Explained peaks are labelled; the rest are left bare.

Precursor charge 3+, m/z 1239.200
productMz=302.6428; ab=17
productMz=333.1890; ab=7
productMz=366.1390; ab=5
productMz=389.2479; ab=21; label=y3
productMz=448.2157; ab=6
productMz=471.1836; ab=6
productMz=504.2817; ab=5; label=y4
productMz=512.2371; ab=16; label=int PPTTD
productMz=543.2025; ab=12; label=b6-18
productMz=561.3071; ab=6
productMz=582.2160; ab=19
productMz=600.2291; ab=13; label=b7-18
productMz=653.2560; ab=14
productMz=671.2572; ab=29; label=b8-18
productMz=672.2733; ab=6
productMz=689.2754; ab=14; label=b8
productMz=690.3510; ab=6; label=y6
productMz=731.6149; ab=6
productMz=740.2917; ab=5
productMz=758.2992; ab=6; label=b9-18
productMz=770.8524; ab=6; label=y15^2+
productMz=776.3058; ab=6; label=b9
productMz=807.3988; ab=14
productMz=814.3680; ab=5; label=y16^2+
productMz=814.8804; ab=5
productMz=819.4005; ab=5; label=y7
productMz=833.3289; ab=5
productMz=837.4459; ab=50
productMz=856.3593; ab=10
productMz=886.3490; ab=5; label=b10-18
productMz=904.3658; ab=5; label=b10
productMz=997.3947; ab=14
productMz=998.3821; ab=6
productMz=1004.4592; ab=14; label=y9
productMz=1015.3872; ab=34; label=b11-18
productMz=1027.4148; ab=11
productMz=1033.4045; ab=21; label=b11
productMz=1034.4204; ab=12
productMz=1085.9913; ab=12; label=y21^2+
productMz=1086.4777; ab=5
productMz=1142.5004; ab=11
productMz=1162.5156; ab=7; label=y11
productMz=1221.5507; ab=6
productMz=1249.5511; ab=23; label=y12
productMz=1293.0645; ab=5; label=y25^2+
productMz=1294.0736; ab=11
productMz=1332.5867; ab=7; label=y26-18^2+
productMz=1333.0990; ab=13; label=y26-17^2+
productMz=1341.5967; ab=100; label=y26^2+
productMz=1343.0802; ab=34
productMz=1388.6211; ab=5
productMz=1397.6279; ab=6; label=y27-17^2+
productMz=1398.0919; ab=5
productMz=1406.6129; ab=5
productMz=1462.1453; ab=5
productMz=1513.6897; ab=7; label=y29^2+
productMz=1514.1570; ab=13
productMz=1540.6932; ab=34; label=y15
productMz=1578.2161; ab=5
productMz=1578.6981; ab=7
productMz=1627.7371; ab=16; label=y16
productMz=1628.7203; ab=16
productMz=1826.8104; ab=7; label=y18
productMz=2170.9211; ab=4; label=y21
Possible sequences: {"EASDGTGASQEPPTTDSQEAQSPGHSSAGQEGEDTLR picked at isotope +1": 0.85}
Matched intensity: 57%; Bonds covered: 16 of 36; Species: Homo sapiens; Measured neutral mass: 3714.578 Da (M+1 peak); Order not shown by the fragments: E1-A8, P13-D16, S17-E19, A20-Q21, P23-H25, S27-A28, G29-Q30, G32-E33, T35-R37

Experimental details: Sampled organism(s): Homo sapiens. Experimental condition: strain: OVISE; material: cultured cells; genotype: ARID1A mutant with tet-inducible wild-type ARID1A; treatment: vehicle (DMSO); time: 96 h; medium: RPMI 1640 with 10% fetal calf serum. Proteins were digested with trypsin. Peptides were fragmented with HCD.